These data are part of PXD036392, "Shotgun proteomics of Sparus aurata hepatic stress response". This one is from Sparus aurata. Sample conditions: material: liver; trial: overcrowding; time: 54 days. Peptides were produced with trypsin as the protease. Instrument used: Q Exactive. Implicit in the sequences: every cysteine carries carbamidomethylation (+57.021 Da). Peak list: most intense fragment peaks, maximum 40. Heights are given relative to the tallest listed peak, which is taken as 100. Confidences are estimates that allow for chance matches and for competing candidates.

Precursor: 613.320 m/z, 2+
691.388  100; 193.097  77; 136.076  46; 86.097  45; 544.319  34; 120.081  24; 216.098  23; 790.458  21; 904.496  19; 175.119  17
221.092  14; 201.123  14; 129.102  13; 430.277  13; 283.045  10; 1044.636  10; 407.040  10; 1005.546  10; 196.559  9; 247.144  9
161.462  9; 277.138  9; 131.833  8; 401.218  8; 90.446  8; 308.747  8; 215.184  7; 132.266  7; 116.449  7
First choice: GYTNVFNALAR (confidence 0.99)
Intensity explained: 77%
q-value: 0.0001
Protein match: Mitochondrial 2-oxoglutarate/malate carrier protein (SLC25A11, A0A671WW28)
Protein positions: 211-221
Protein's organism: Sparus aurata
Neutral mass: 1224.625 Da
Stretches of unproven order: G1-Y2, A8-A10
Labelled peaks:
691.388	y6
193.097	a2
136.076	Imm-Y
86.097	Imm-L/I
544.319	y5
120.081	Imm-F
216.098	int. TN
790.458	y7
904.496	y8
175.119	y1
221.092	b2
430.277	y4
1005.546	y9
247.144	int. VF